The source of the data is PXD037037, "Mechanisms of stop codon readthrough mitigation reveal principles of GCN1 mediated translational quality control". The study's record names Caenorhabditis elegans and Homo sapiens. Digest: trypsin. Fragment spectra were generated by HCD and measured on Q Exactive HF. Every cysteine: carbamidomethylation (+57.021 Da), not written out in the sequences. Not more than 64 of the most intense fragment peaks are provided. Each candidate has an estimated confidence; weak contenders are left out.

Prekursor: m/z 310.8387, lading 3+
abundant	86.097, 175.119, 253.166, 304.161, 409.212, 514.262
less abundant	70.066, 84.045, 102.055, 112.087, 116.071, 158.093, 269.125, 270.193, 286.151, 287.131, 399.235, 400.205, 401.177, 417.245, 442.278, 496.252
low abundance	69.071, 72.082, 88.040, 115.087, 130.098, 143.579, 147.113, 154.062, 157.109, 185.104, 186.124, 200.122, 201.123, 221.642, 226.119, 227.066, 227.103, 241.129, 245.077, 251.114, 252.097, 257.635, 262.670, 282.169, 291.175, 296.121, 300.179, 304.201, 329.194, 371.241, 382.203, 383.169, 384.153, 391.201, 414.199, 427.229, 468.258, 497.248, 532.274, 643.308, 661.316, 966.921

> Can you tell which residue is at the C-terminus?
Arginine [R].

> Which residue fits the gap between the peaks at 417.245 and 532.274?
The residue matching the gap of 115.029 is aspartate (D), residue mass 115.027.

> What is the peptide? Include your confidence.
1) LREDLER (98%)

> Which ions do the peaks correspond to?
y1 at 175.119; y2 at 304.161; y3 at 417.245; y4 at 532.274; y5 at 661.316; y6++ at 409.212; b2 at 270.193; b3 at 399.235; b3++ at 200.122; b4 at 514.262; b4++ at 257.635; y1-H2O at 157.109; y1-NH3 at 158.093; y2-H2O at 286.151; y2-H2O++ at 143.579; y5-H2O at 643.308; y6-H2O++ at 400.205; b2-NH3 at 253.166; b4-H2O at 496.252; a3 at 371.241; internal-ED-H2O at 227.066; internal-ED at 245.077; internal-RED-H2O at 383.169; internal-RED at 401.177; imm E-H2O at 84.045; imm L/I at 86.097; imm D at 88.040; imm E at 102.055; imm R-NH3 at 112.087

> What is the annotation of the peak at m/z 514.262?
m/z 514.262 is due to b4, that is, the first 4 residues (LRED), charge 1+.

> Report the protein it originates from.
Small ribosomal subunit protein uS13 (RPS18, P62269, Homo sapiens), residues 107 to 113 (not unique: other genes encoding it, 2).

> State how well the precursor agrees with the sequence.
Expected m/z 310.8383; deviation +1.3 ppm.